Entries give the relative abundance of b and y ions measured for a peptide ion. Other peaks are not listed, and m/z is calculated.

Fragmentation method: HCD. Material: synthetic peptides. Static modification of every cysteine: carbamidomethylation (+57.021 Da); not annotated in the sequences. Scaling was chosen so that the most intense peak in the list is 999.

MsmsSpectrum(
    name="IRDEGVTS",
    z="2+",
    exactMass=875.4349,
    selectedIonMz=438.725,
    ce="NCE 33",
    mz=[106.050, 207.098, 270.192, 385.219, 386.203, 514.262, 571.283, 670.352, 771.400],
    int=[380, 589, 50, 50, 180, 150, 839, 999, 210],
    ion=["y1", "y2", "b2", "b3", "b7²⁺", "b4", "b5", "b6", "b7"]
)

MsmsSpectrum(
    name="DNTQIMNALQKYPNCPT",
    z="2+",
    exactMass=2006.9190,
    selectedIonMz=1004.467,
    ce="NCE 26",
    mz=[217.118, 230.077, 331.125, 377.149, 459.183, 491.192, 572.267, 588.245, 629.316, 703.308, 751.308, 816.396, 817.351, 839.408, 879.403, 888.388, 896.411, 944.938, 1001.472, 1007.461, 1120.546, 1129.531, 1191.583, 1257.626, 1305.626, 1420.689, 1436.666, 1549.750],
    int=[619, 80, 90, 350, 270, 30, 330, 999, 20, 80, 320, 20, 40, 20, 400, 270, 210, 20, 120, 210, 200, 80, 120, 30, 130, 250, 110, 10],
    ion=["y2", "b2", "b3", "y3", "b4", "y4", "b5", "y5", "b11²⁺", "b6", "y6", "b14²⁺", "b7", "y14²⁺", "y7", "b8", "b15²⁺", "b16²⁺", "b9", "y8", "y9", "b10", "y10", "b11", "y11", "b12", "y12", "y13"]
)

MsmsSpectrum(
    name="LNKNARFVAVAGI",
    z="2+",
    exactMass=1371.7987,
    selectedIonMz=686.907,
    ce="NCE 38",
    mz=[132.102, 189.123, 228.134, 260.160, 349.209, 356.229, 359.229, 422.743, 430.266, 470.272, 472.277, 507.796, 541.309, 557.330, 592.849, 621.359, 697.410, 832.504, 844.479, 903.541, 943.547, 1014.584, 1017.584, 1113.653, 1145.679, 1184.690, 1241.711, 1259.722],
    int=[690, 999, 333, 297, 71, 36, 24, 119, 36, 95, 178, 571, 36, 131, 24, 24, 143, 48, 107, 166, 202, 916, 345, 380, 202, 178, 166, 48],
    ion=["y1", "y2", "b2", "y3", "b6²⁺", "b3", "y4", "b7²⁺", "y5", "b4", "b8²⁺", "b9²⁺", "b5", "b10²⁺", "b11²⁺", "b12²⁺", "b6", "y8", "b7", "y9", "b8", "b9", "y10", "b10", "y11", "b11", "b12", "y12"]
)

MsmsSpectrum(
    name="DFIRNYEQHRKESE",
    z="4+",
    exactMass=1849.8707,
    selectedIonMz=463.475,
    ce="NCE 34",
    mz=[148.060, 263.103, 393.199, 402.523, 457.228, 492.230, 492.571, 521.749, 530.266, 532.288, 579.289, 603.281, 646.331, 648.331, 660.302, 785.390],
    int=[170, 80, 60, 20, 80, 20, 270, 80, 999, 20, 120, 40, 20, 40, 30, 30],
    ion=["y1", "b2", "y6²⁺", "y9³⁺", "y7²⁺", "y4", "y11³⁺", "y8²⁺", "y12³⁺", "b4", "y13³⁺", "y9²⁺", "b5", "y5", "y10²⁺", "y6"]
)

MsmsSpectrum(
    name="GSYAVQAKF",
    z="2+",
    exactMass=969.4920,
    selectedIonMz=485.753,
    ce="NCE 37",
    mz=[145.061, 166.086, 294.181, 296.676, 308.124, 365.218, 379.161, 413.727, 478.230, 493.277, 592.345, 663.382, 826.446],
    int=[240, 350, 999, 20, 320, 659, 210, 10, 10, 360, 519, 549, 80],
    ion=["b2", "y1", "y2", "y5²⁺", "b3", "y3", "b4", "y7²⁺", "b5", "y4", "y5", "y6", "y7"]
)